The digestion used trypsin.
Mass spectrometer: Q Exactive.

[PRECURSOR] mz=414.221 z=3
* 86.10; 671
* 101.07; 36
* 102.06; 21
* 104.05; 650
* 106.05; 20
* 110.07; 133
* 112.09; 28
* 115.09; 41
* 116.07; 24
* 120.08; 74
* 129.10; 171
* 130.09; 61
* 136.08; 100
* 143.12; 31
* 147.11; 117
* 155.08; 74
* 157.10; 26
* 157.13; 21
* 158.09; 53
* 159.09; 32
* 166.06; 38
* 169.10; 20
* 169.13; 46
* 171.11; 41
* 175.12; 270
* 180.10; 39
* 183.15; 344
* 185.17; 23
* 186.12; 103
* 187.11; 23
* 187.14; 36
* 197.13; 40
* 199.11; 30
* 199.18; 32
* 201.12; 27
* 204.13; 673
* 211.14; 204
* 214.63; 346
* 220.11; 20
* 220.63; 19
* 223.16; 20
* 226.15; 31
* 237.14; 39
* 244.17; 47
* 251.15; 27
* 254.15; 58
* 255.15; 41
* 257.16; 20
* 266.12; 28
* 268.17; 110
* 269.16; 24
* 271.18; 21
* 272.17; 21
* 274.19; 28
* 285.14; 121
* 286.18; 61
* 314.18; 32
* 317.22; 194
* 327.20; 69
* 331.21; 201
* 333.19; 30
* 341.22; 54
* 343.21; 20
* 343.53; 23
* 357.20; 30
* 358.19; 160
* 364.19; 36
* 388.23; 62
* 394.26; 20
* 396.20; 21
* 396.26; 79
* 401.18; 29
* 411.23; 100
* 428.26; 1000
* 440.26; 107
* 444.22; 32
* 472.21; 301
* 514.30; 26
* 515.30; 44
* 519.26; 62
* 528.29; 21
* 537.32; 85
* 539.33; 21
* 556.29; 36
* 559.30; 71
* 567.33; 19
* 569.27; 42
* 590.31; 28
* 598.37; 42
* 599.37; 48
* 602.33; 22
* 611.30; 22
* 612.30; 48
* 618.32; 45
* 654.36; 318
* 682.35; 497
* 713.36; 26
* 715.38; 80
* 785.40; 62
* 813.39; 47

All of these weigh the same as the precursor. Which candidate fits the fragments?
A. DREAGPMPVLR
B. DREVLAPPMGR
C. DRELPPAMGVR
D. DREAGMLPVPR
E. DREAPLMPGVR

Select E (DREAPLMPGVR). Matched fragment ions of the b and y series: 3 for A, 2 for B, 4 for C, 5 for D and 12 for E.

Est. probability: 0.99
Peak identities: 86.10 immonium L/I | 102.06 immonium E | 104.05 immonium M | 112.09 immonium R-NH3 | 129.10 internal GV-CO | 155.08 internal PG | 157.10 internal GV | 158.09 y1-NH3+ | 169.10 internal AP | 175.12 y1+ | 183.15 internal PL-CO | 211.14 internal PL | 214.63 y4++ | 254.15 internal PGV | 257.16 y2-NH3+ | 274.19 y2+ | 285.14 b5++ | 314.18 y3-NH3+ | 331.21 y3+ | 401.18 b3+ | 411.23 y4-NH3+ | 428.26 y4+ | 444.22 a4+ | 472.21 b4+ | 559.30 y5+ | 569.27 b5+ | 654.36 a6+ | 682.35 b6+ | 785.40 a7+ | 813.39 b7+